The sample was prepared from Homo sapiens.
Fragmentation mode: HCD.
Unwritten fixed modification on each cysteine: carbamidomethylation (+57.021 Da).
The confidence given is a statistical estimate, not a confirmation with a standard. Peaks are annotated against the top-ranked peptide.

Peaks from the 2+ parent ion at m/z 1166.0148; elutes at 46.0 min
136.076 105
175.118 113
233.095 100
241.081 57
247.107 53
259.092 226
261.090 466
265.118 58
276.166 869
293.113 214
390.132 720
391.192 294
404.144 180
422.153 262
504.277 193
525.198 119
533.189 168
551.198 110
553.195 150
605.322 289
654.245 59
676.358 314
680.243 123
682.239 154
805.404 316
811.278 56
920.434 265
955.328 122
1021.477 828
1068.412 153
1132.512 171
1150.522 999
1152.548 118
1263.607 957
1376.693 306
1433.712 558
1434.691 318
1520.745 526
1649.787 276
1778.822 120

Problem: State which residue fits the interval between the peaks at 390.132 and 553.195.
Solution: Measured gap 163.063 versus residue mass 163.063: a match to tyrosine (Y).

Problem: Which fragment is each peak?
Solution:
y1 175.118
y2 276.166
y3 391.192
y4 504.277
y5 605.322
y6 676.358
y7 805.404
y8 920.434
y9 1021.477
y10 1150.522
y11 1263.607
y12 1376.693
y13 1433.712
y14 1520.745
y15 1649.787
y16 1778.822
b2 261.090
b3 390.132
b4 553.195
b5 682.239
b6 811.278
b8 955.328
b9 1068.412
y10-H2O 1132.512
a2 233.095
a4 525.198
a5 654.245
internal EE-H2O 241.081
internal EE 259.092
internal EY-CO 265.118
internal EY 293.113
internal EEY-H2O 404.144
internal EEY 422.153
internal EEYE 551.198
imm Y 136.076

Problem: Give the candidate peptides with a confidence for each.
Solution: {"MEEYEESGLLETDEATLDTR": "99%"}

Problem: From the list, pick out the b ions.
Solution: b2, b3, b4, b5, b6, b8 and b9.

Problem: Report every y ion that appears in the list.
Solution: y1, y2, y3, y4, y5, y6, y7, y8, y9, y10, y11, y12, y13, y14, y15 and y16.

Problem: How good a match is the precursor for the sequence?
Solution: +1.8 ppm, based on a calculated m/z of 1166.0127.

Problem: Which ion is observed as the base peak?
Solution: The peak at m/z 1150.522 is y10: the last 10 residues (ETDEATLDTR), charge 1+.